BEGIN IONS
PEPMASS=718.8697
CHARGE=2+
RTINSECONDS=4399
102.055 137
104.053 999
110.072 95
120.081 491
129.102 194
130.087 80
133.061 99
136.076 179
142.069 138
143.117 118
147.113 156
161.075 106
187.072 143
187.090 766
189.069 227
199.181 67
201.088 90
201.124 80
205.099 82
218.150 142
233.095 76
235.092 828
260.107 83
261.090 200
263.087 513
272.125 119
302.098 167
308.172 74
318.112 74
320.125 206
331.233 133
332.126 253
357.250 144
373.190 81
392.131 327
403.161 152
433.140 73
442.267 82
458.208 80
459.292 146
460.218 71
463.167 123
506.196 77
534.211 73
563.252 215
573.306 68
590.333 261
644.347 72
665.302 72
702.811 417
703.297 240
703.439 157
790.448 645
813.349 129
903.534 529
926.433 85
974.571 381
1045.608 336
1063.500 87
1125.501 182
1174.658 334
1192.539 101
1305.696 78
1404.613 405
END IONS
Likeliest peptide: MMEAALSLMQLAK (0.99)
Modified residues: none; Chemical formula: C61H109N15O18S3; Theoretical neutral mass: 1435.7237 Da; Precursor mass error: +0.8 ppm; Explained intensity: 57%; Backbone bonds with an ion: 11 of 12; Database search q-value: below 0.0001; Order not shown by the fragments: S7-L8
Ion assignments: 102.055 -> imm E; 104.053 -> imm M; 129.102 -> y1-H2O; 130.087 -> y1-NH3; 147.113 -> y1; 201.088 -> internal-EA; 201.124 -> y2-NH3; 218.150 -> y2; 233.095 -> internal-ME-CO; 235.092 -> a2; 260.107 -> internal-MQ; 261.090 -> internal-ME; 263.087 -> b2; 272.125 -> internal-EAA; 331.233 -> y3; 332.126 -> internal-MEA; 373.190 -> internal-LMQ; 392.131 -> b3; 442.267 -> y4-NH3; 459.292 -> y4; 463.167 -> b4; 534.211 -> b5; 573.306 -> y5-NH3; 590.333 -> y5; 644.347 -> y12-H2O++; 790.448 -> y7; 903.534 -> y8; 974.571 -> y9; 1045.608 -> y10; 1174.658 -> y11; 1305.696 -> y12

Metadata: The biological material was derived from Maribacter sp. MAR_2009_72. Conditions of this sample: strain: MAR_2009_72 (DSM 29384); material: cells; medium: HaHa_100V with 0.3 g/L casamino acids; treatment: galactose; dose: 2 g/L; time: harvest at OD600 0.25. The proteins underwent trypsin digestion. The measurements used Q Exactive HF as the mass spectrometer and HCD for fragmentation.